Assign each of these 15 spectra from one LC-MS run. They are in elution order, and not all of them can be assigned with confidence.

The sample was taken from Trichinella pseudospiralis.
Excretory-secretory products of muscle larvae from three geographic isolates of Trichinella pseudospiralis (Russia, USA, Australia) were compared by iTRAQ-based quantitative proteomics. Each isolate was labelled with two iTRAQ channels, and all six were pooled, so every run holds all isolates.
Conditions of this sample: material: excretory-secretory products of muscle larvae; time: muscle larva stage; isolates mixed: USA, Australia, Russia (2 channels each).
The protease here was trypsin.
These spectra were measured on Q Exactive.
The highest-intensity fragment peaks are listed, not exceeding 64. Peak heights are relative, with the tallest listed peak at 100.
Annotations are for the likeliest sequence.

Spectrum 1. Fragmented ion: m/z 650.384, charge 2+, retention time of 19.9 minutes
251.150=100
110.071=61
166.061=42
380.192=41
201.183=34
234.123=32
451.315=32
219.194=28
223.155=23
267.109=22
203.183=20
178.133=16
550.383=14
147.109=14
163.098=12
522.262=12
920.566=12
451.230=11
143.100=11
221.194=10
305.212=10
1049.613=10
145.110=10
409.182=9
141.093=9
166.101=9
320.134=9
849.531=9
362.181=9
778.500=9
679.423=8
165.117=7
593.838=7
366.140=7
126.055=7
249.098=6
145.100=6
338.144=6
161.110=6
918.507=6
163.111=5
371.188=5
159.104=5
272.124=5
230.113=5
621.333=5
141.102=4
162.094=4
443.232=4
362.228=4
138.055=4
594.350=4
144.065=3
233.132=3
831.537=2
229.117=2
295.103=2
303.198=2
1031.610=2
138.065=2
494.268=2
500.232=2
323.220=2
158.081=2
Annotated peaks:
  451.315 y1 +K[+304.2054]
  550.383 y2 +V
  679.423 y3 +E
  778.500 y4 +V
  849.531 y5 +A
  920.566 y6 +A
  1049.613 y7 +E
  593.838 y8^2 +H
  251.150 b2 +LH
  380.192 b3 +E
  451.230 b4 +A
  522.262 b5 +A
  621.333 b6 +V
  1031.610 y7-H2O
  362.181 b3-H2O
  223.155 a2
  494.268 a5
  229.117 int. VE
  249.098 int. HE-H2O
  267.109 int. HE
  272.124 int. EAA
  320.134 int. HEA-H2O
  338.144 int. HEA
  371.188 int. EAAV
  409.182 int. HEAA
  110.071 Imm-H
  305.212 whole tag
Best candidate: LHEAAVEVK[+304.2054]
Assignment confidence: very high
Chemical formula: C51[13C]7H98N15[15N]O17
Monoisotopic mass: 1298.7501 Da
Observed mass: 1298.753 Da

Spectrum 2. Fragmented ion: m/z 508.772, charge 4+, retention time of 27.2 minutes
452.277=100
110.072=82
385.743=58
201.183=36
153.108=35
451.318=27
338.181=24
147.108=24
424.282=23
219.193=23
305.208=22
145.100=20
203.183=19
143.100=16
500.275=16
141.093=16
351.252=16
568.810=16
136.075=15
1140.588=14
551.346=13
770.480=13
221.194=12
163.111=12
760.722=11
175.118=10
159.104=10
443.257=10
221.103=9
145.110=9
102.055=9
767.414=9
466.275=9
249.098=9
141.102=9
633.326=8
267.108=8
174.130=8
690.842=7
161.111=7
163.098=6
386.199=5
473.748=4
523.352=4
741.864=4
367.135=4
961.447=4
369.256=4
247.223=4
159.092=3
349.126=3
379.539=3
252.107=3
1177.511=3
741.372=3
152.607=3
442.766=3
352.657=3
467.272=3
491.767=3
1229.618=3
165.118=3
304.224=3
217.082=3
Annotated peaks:
  451.318 y1 +K[+304.2054]
  770.480 y3 +YR
  385.743 y3^2
  443.257 y4^2 +N[+0.9840]
  500.275 y5^2 +N
  568.810 y6^2 +H
  379.539 y6^3
  633.326 y7^2 +E
  690.842 y8^2 +D
  741.372 y9^2 +T
  452.277 b1 +[+304.2054]-F
  551.346 b2 +V
  767.414 b4 +TD
  491.767 y5-NH3^2
  424.282 a1
  523.352 a2
  217.082 int. TD
  249.098 int. EH-H2O
  252.107 int. HN
  267.108 int. EH
  367.135 int. HNN[+0.9840]
  102.055 Imm-E
  110.072 Imm-H
  136.075 Imm-Y
Best candidate: [+304.2054]-FVTDEHNN[+0.9840]YRK[+304.2054]
Assignment confidence: very high
Chemical formula: C76[13C]14H138N24[15N]2O27
Monoisotopic mass: 2031.0635 Da
Observed mass: 2031.059 Da

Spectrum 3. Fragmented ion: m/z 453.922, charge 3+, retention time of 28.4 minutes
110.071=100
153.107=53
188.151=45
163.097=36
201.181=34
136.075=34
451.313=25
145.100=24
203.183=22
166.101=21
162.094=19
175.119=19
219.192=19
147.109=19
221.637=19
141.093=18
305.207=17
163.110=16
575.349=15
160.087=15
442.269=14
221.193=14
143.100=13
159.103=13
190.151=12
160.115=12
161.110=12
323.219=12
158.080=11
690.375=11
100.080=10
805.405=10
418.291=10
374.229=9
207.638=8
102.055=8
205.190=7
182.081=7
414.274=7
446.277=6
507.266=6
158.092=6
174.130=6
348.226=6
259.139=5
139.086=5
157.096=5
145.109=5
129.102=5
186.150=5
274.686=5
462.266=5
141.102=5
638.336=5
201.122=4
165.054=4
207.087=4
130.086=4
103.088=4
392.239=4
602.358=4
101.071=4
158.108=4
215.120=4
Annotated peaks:
  175.119 y1 +R
  462.266 y4 +SVT
  575.349 y5 +L
  690.375 y6 +D
  805.405 y7 +N[+0.9840]
  442.269 b1 +[+304.2054]-H
  221.637 b1^2
  158.092 y1-NH3
  259.139 y2-NH3
  414.274 a1
  110.071 Imm-H
Best candidate: [+304.2054]-HLN[+0.9840]DLSVTR
Assignment confidence: high
Chemical formula: C51[13C]7H98N17[15N]O19
Monoisotopic mass: 1358.7461 Da
Observed mass: 1358.744 Da

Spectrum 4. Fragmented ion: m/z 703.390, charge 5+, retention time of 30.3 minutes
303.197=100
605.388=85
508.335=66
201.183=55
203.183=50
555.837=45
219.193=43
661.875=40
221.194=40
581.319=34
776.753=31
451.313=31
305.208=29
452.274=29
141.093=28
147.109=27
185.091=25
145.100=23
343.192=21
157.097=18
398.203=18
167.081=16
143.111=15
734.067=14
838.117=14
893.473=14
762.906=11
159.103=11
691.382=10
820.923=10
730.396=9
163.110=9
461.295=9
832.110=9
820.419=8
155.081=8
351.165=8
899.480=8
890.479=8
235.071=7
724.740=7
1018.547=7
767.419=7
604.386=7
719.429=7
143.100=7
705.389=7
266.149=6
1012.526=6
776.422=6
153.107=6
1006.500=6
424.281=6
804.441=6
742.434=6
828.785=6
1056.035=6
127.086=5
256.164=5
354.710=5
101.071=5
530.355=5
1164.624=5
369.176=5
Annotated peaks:
  451.313 y1 +K[+304.2054]
  508.335 y2 +G
  605.388 y3 +P
  303.197 y3^2
  719.429 y4 +N
  452.274 b1 +[+304.2054]-F
  581.319 b2 +E
  555.837 b4^2 +PK[+304.2054]
  661.875 b6^2 +PN[+0.9840]
  705.389 b7^2 +S
  776.422 b12^3
  424.281 a1
  369.176 int. PSPS
  398.203 int. PSVN
  742.434 int. PK[+304.2054]PN[+0.9840]
  804.441 int. DK[+304.2054]QQ
  101.071 Imm-Q
  305.208 whole tag
Best candidate: [+304.2054]-FEPK[+304.2054]PN[+0.9840]SNDK[+304.2054]QQPSPSVNPGK[+304.2054]
Assignment confidence: high
Chemical formula: C127[13C]28H250N40[15N]4O47
Monoisotopic mass: 3511.9346 Da
Observed mass: 3511.914 Da

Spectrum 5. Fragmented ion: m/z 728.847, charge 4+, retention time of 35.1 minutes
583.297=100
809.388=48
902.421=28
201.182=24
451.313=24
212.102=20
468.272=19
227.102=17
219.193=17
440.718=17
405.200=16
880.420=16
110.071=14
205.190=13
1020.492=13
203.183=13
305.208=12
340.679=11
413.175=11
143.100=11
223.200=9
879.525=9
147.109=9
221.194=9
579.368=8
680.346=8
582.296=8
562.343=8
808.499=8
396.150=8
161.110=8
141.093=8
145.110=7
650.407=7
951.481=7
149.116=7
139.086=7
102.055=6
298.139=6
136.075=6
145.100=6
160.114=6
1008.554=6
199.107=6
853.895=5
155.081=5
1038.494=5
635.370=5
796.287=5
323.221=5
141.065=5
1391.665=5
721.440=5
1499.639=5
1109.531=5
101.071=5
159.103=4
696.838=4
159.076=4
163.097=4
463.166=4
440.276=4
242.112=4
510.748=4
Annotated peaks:
  451.313 y1 +K[+304.2054]
  579.368 y2 +Q
  650.407 y3 +A
  721.440 y4 +A
  808.499 y5 +S
  879.525 y6 +A
  1008.554 y7 +E
  1391.665 y10 +PC[+45.9877]H
  853.895 y14^2
  902.421 y15^2 +P
  468.272 b1 +[+304.2054]-Y
  583.297 b2 +D
  680.346 b3 +P
  809.388 b4 +E
  880.420 b5 +A
  951.481 b6 +A
  1038.494 b7 +S
  1109.531 b8 +A
  562.343 y2-NH3
  1020.492 b7-H2O
  440.276 a1
  141.065 int. AS-H2O
  155.081 int. PG
  159.076 int. AS
  199.107 int. PE-CO
  212.102 int. NP
  227.102 int. PE
  242.112 int. PGS
  298.139 int. PEA
  413.175 int. PGSGN
  101.071 Imm-Q
  102.055 Imm-E
  110.071 Imm-H
  136.075 Imm-Y
  305.208 whole tag
Best candidate: [+304.2054]-YDPEAASAPGSGNPC[+45.9877]HEASAAQK[+304.2054]
Assignment confidence: very high
Chemical formula: C108[13C]14H190N34[15N]2O42S2
Monoisotopic mass: 2911.3690 Da
Observed mass: 2911.359 Da

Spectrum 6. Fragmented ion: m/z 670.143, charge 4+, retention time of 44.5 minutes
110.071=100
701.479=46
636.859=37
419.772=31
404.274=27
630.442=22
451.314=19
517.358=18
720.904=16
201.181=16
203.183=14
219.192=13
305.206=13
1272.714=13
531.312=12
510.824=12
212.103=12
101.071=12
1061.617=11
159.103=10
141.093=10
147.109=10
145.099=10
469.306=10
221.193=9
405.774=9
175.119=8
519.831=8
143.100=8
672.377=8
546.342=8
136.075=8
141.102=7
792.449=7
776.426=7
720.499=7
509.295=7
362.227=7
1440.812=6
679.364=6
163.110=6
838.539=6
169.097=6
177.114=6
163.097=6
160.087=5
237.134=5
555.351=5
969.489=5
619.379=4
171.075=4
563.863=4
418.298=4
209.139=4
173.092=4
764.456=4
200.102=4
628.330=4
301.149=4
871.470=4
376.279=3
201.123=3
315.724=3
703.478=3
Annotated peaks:
  175.119 y1 +R
  720.499 y3 +LK[+304.2054]
  1061.617 y6 +PED
  531.312 y6^2
  1272.714 y8 +PN
  636.859 y8^2
  672.377 y9^2 +A
  1440.812 y10 +P
  720.904 y10^2
  404.274 b1 +[+304.2054]-V
  517.358 b2 +I
  630.442 b3 +L
  701.479 b4 +A
  838.539 b5 +H
  419.772 b5^2
  469.306 b6^2 +V
  519.831 b7^2 +T
  555.351 b8^2 +A
  619.379 b9^2 +Q
  703.478 y3-NH3
  776.426 y11-NH3^2
  510.824 b7-H2O^2
  546.342 b8-H2O^2
  376.279 a1
  141.102 int. PA-CO
  169.097 int. PA
  173.092 int. TA
  200.102 int. AQ
  201.123 int. VT
  209.139 int. HV-CO
  212.103 int. PN
  237.134 int. HV
  301.149 int. TAQ
  101.071 Imm-Q
  110.071 Imm-H
Best candidate: [+304.2054]-VILAHVTAQPAPNPEDLK[+304.2054]R
Assignment confidence: very high
Chemical formula: C106[13C]14H201N33[15N]2O33
Monoisotopic mass: 2676.5536 Da
Observed mass: 2676.543 Da

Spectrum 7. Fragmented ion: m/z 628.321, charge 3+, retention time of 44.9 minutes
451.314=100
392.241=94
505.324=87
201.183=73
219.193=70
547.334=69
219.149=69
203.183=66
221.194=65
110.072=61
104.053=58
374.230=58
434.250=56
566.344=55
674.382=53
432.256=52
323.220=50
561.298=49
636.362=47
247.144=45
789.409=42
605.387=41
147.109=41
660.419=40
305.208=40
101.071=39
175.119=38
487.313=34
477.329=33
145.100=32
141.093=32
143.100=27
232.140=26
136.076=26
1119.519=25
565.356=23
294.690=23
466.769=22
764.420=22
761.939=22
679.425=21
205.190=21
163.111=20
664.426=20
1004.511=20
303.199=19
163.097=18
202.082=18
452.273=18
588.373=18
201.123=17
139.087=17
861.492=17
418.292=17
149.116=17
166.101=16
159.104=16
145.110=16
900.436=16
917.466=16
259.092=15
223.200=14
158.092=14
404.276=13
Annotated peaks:
  175.119 y1 +R
  232.140 y2 +G
  432.256 y4 +SI
  561.298 y5 +E
  674.382 y6 +L
  789.409 y7 +N[+0.9840]
  917.466 y8 +Q
  1004.511 y9 +S
  1119.519 y10 +N[+0.9840]
  392.241 b1 +[+304.2054]-S
  505.324 b2 +I
  636.362 b3 +M
  764.420 b4 +Q
  158.092 y1-NH3
  900.436 y8-NH3
  487.313 b2-H2O
  477.329 a2
  101.071 Imm-Q
  104.053 Imm-M
Best candidate: [+304.2054]-SIMQN[+0.9840]SQN[+0.9840]LESIGR
Assignment confidence: high
Chemical formula: C70[13C]7H131N22[15N]O29S
Monoisotopic mass: 1881.9409 Da
Observed mass: 1881.941 Da

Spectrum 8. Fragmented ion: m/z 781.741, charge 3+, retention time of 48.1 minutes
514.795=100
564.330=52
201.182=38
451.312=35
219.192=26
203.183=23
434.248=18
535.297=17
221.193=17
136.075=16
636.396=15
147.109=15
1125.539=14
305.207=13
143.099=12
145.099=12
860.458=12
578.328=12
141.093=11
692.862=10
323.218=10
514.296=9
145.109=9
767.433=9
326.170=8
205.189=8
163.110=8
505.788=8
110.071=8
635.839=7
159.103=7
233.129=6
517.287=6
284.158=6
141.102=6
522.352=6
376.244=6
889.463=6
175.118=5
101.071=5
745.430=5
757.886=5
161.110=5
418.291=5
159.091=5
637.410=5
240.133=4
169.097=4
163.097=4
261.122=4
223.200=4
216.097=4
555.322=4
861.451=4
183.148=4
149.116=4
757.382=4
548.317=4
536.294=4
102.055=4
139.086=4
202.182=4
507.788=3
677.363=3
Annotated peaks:
  451.312 y1 +K[+304.2054]
  636.396 y3 +GQ
  767.433 y4 +M
  434.248 b1 +[+304.2054]-E
  535.297 b2 +T
  745.430 b4 +PL
  860.458 b5 +D
  517.287 b2-H2O
  101.071 Imm-Q
  102.055 Imm-E
  305.207 whole tag
Best candidate: [+304.2054]-ETPLDM[+15.9949]IVNNEMGQK[+304.2054]
Assignment confidence: high
Alternatives: [+304.2054]-ETPLDMIVNNEM[+15.9949]GQK[+304.2054] (very low)
Chemical formula: C85[13C]14H167N25[15N]2O33S2
Monoisotopic mass: 2342.2071 Da
Observed mass: 2342.201 Da

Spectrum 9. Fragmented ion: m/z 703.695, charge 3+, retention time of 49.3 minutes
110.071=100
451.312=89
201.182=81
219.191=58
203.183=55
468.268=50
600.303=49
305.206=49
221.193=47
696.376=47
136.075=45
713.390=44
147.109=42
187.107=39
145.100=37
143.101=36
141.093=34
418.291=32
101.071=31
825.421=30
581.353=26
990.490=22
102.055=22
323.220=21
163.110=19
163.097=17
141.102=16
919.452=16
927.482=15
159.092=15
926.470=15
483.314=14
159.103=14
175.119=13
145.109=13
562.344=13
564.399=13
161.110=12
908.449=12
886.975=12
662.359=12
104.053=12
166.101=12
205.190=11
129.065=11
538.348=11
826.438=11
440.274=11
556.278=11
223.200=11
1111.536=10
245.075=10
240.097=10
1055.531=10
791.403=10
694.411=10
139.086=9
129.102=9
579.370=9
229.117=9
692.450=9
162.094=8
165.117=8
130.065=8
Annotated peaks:
  451.312 y1 +K[+304.2054]
  600.303 y2 +C[+45.9877]
  713.390 y3 +I
  927.482 y5 +N[+0.9840]V
  1055.531 y7 +GA
  468.268 b1 +[+304.2054]-Y
  581.353 b2 +L
  696.376 b3 +D
  825.421 b4 +E
  926.470 b5 +T
  1111.536 b7 +QG
  908.449 b5-H2O
  440.274 a1
  101.071 Imm-Q
  102.055 Imm-E
  136.075 Imm-Y
  305.206 whole tag
Best candidate: [+304.2054]-YLDETQGAN[+0.9840]VIC[+45.9877]K[+304.2054]
Assignment confidence: high
Chemical formula: C77[13C]14H149N21[15N]2O29S2
Monoisotopic mass: 2108.0743 Da
Observed mass: 2108.063 Da

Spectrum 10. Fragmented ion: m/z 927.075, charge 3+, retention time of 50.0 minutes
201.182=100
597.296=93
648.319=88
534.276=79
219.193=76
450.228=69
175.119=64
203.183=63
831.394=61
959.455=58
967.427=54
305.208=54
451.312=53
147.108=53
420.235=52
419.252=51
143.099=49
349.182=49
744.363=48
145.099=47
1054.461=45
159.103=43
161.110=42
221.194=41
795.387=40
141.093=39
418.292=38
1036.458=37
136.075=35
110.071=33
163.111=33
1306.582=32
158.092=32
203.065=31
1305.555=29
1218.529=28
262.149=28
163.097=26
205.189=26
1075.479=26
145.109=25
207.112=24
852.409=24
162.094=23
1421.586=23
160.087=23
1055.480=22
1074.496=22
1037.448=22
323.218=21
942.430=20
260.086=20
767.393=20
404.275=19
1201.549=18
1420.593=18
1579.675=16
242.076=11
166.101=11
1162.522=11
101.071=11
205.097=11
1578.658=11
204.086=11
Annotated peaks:
  175.119 y1 +R
  262.149 y2 +S
  349.182 y3 +S
  450.228 y4 +T
  597.296 y5 +F
  744.363 y6 +F
  831.394 y7 +S
  959.455 y8 +Q
  1074.496 y9 +D
  1218.529 y11 +GS
  1305.555 y12 +S
  1420.593 y13 +D
  1578.658 y15 +GT
  419.252 b1 +[+304.2054]-N
  534.276 b2 +N[+0.9840]
  648.319 b3 +N
  795.387 b4 +F
  852.409 b5 +G
  967.427 b6 +D
  1054.461 b7 +S
  1201.549 b8 +F
  158.092 y1-NH3
  942.430 y8-NH3
  1036.458 b7-H2O
  1037.448 b7-NH3
  767.393 a4
  203.065 int. DS
  205.097 int. FG
  242.076 int. GDS-H2O
  260.086 int. GDS
  101.071 Imm-Q
  305.208 whole tag
  1421.586 y13 M+1
Best candidate: [+304.2054]-NN[+0.9840]NFGDSFGTDSGSDQSFFTSSR
Assignment confidence: low
Alternatives: [+304.2054]-N[+0.9840]NNFGDSFGTDSGSDQSFFTSSR (low)
Observed mass: 2778.203 Da

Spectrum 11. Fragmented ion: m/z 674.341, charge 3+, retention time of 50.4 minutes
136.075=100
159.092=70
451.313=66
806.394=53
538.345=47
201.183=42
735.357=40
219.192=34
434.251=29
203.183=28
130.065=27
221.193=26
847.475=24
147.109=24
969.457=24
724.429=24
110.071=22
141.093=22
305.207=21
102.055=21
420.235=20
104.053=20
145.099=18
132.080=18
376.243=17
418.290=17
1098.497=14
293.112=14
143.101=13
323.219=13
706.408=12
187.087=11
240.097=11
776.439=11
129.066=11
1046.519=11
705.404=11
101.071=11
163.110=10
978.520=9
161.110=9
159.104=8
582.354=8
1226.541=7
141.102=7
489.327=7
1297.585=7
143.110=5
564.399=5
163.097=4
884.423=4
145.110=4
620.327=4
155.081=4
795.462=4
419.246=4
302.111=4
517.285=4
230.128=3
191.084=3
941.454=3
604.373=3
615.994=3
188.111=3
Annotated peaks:
  451.313 y1 +K[+304.2054]
  538.345 y2 +S
  724.429 y3 +W
  795.462 y4 +A
  434.251 b1 +[+304.2054]-E
  620.327 b2 +W
  735.357 b3 +D
  806.394 b4 +A
  969.457 b5 +Y
  1098.497 b6 +E
  1226.541 b7 +Q
  1297.585 b8 +A
  706.408 y3-H2O
  941.454 a5
  293.112 int. YE
  302.111 int. WD
  101.071 Imm-Q
  102.055 Imm-E
  136.075 Imm-Y
  159.092 Imm-W
  305.207 whole tag
Best candidate: [+304.2054]-EWDAYEQAWSK[+304.2054]
Assignment confidence: very high
Chemical formula: C79[13C]14H133N21[15N]2O27
Monoisotopic mass: 2020.0152 Da
Observed mass: 2020.001 Da

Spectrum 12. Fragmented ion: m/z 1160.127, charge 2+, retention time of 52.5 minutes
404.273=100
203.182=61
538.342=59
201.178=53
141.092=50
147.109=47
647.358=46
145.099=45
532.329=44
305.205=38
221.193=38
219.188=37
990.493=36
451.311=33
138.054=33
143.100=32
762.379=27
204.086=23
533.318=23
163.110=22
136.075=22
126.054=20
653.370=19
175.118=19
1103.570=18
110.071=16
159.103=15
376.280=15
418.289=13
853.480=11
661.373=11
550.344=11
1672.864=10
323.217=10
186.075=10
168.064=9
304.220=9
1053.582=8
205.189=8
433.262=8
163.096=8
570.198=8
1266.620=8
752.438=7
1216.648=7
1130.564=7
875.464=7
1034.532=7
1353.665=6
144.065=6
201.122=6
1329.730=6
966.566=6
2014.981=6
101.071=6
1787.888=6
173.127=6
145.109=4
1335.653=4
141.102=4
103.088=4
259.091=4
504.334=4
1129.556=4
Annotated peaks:
  451.311 y1 +K[+304.2054]
  538.342 y2 +S
  653.370 y3 +D
  752.438 y4 +V
  853.480 y5 +T
  966.566 y6 +L
  1053.582 y7 +S
  1216.648 y8 +Y
  1329.730 y9 +I
  1672.864 y12 +DID
  1787.888 y13 +N[+0.9840]
  404.273 b1 +[+304.2054]-V
  532.329 b2 +Q
  647.358 b3 +N[+0.9840]
  762.379 b4 +D
  875.464 b5 +I
  990.493 b6 +D
  1103.570 b7 +I
  1266.620 b8 +Y
  1353.665 b9 +S
  1335.653 b9-H2O
  376.280 a1
  504.334 a2
  101.071 Imm-Q
  136.075 Imm-Y
  305.205 whole tag
Best candidate: [+304.2054]-VQN[+0.9840]DIDIYSLTVDSK[+304.2054]
Assignment confidence: very high
Chemical formula: C88[13C]14H167N23[15N]2O35
Monoisotopic mass: 2318.2467 Da
Observed mass: 2318.239 Da

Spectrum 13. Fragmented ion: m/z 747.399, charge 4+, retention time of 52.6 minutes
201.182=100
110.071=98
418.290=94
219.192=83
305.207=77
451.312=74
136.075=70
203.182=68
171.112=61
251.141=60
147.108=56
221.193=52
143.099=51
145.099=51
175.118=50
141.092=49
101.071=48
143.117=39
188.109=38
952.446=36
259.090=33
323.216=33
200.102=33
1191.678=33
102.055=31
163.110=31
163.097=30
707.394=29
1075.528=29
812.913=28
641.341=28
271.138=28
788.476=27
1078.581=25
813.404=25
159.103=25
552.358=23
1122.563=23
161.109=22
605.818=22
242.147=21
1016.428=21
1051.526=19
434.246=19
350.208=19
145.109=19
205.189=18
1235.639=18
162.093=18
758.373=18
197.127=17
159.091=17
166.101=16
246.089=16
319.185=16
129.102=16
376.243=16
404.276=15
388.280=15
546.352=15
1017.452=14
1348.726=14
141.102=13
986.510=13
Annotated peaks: no ion series assigned
Best candidate: not identified
Observed mass: 2985.567 Da

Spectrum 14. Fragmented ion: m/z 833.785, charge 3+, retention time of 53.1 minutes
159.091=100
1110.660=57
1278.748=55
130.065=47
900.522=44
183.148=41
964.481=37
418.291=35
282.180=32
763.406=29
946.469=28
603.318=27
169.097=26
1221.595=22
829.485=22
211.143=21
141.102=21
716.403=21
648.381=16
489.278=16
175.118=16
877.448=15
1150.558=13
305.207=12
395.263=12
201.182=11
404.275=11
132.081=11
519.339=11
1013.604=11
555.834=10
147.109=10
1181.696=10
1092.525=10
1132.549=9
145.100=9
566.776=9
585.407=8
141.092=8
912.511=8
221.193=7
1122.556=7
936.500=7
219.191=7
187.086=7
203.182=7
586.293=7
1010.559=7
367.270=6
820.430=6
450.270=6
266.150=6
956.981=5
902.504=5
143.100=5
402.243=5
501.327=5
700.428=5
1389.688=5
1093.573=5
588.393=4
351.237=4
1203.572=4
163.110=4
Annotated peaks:
  175.118 y1 +R
  402.243 y4 +GGI
  489.278 y5 +S
  603.318 y6 +N
  716.403 y7 +I
  829.485 y8 +L
  900.522 y9 +A
  1013.604 y10 +I
  1110.660 y11 +P
  555.834 y11^2
  1181.696 y12 +A
  1278.748 y13 +P
  418.291 b1 +[+304.2054]-L
  519.339 b2 +T
  648.381 b3 +E
  763.406 b4 +N[+0.9840]
  820.430 b5 +G
  877.448 b6 +G
  964.481 b7 +S
  1150.558 b8 +W
  1221.595 b9 +A
  1389.688 b11 +PA
  586.293 y6-NH3
  501.327 b2-H2O
  946.469 b7-H2O
  1132.549 b8-H2O
  1203.572 b9-H2O
  141.102 int. AP-CO
  169.097 int. AP
  183.148 int. PI-CO
  211.143 int. PI
  266.150 int. PAP
  282.180 int. API
  395.263 int. PIAL
  450.270 int. PAPIA
  159.091 Imm-W
Best candidate: [+304.2054]-LTEN[+0.9840]GGSWAPAPIALINSGGIR
Assignment confidence: very high
Chemical formula: C104[13C]7H179N30[15N]O34
Monoisotopic mass: 2498.3436 Da
Observed mass: 2498.333 Da

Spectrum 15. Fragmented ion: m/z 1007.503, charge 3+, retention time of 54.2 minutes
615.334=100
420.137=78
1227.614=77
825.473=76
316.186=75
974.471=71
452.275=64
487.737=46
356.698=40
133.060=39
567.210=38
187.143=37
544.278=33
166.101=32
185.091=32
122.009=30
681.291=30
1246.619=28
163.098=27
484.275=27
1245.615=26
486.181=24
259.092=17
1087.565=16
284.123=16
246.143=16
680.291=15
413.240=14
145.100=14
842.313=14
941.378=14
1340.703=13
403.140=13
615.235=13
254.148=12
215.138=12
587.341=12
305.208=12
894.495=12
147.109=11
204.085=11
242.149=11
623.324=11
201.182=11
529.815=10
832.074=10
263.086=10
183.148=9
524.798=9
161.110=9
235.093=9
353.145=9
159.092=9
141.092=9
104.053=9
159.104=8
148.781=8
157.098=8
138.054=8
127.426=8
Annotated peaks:
  133.060 y1 +N
  246.143 y2 +L
  452.275 b1 +[+304.2054]-F
  615.334 b2 +Y
  825.473 b4 +PI
  974.471 b5 +C[+45.9877]
  1087.565 b6 +L
  1245.615 b8 +AS
  1227.614 b8-H2O
  1340.703 b9-H2O
  587.341 a2
  284.123 int. PDA
  403.140 int. ASDE
  486.181 int. PDASD
  104.053 Imm-M
  305.208 whole tag
  1246.619 b8 M+1
Best candidate: [+304.2054]-FYPIC[+45.9877]LASIIPDASDEGSTVLMTLN
Assignment confidence: high
Chemical formula: C127[13C]7H214N29[15N]O42S3
Monoisotopic mass: 3019.4899 Da
Observed mass: 3019.487 Da